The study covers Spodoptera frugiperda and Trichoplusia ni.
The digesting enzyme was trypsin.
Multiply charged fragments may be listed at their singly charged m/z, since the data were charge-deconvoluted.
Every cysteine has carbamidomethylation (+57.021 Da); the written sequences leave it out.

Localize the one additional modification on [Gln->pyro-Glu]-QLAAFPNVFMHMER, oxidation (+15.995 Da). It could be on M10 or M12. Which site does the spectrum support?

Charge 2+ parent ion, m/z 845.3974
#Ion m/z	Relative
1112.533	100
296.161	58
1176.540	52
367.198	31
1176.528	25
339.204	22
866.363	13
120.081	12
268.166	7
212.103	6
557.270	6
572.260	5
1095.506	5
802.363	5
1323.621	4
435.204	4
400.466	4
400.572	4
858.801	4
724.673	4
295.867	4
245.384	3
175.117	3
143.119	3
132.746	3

The peptide is [Gln->pyro-Glu]-QLAAFPNVFM[Oxidation]HMER, with the modification on M10. Localization to M10 is in line with y3 at 435.204 and y4 at 572.260; localization to M12 is not.

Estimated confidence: 99%
Peaks accounted for: 120.081 (imm F), 175.117 (y1), 212.103 (PN internal), 268.166 (a3), 296.161 (b3), 339.204 (a4), 367.198 (b4), 435.204 (y3), 572.260 (y4), 802.363 (y6-CH4SO), 866.363 (y6), 1112.533 (y9-CH4SO), 1176.528 (y9)